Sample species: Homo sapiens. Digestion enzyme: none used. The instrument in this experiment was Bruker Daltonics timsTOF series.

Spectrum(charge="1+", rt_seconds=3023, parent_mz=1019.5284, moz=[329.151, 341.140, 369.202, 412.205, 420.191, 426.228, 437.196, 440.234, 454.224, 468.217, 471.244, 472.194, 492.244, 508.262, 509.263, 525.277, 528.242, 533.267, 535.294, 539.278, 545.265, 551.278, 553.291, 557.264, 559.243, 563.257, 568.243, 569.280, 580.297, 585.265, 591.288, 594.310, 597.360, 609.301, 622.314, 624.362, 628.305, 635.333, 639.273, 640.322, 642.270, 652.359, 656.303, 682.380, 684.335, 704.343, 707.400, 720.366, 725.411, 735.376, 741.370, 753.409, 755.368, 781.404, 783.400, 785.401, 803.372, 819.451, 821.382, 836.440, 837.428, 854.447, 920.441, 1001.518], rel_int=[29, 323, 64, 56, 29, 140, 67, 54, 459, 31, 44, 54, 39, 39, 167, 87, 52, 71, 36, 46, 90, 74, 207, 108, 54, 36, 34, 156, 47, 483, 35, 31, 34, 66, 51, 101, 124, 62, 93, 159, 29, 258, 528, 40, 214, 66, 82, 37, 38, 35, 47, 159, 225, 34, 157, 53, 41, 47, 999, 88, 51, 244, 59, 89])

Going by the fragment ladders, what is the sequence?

The neutral mass of the precursor (m/z 1019.5284, 1+) is 1018.521 Da.

y ladder from the C-terminus, baseline water + proton = 19.018:
y(n) 609.301: +590.283 = an unread stretch
y(n) 821.382: +212.081 = a gap that could be D + P
y(n) 920.441: +99.059 = V
How far from the last y ion to MH+? 99.09 = V

b ladder (N-terminus first), start = proton (1.007):
b(n) 539.278: +538.271 = an unread stretch
b(n) 652.359: +113.081 = L/I
b(n) 783.400: +131.041 = M
b(n) 854.447: +71.047 = A
From the final b ion to the full peptide (MH+, water subtracted): 147.07 = F

From b 539.278, y 609.301 and the neutral mass: 128.04 = Q

Combined: VV{212.081}QLMAF. These steps give only the mass of each gap. L = Leu or Ile.

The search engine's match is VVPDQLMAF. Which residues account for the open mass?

Gap 212.081 -> PD (212.080)
Calculated mass 1018.516 Da; observed 1018.521 Da.

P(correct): 0.90
Fragment ions:
- 341.140: internal PDQ
- 454.224: internal PDQL
- 539.278: b5+
- 585.265: internal PDQLM
- 609.301: y5+
- 624.362: a6+
- 635.333: b6-NH3+
- 652.359: b6+
- 656.303: internal PDQLMA
- 783.400: b7+
- 803.372: y7-H2O+
- 821.382: y7+
- 836.440: b8-H2O+
- 854.447: b8+
- 920.441: y8+
- 1001.518: precursor-H2O+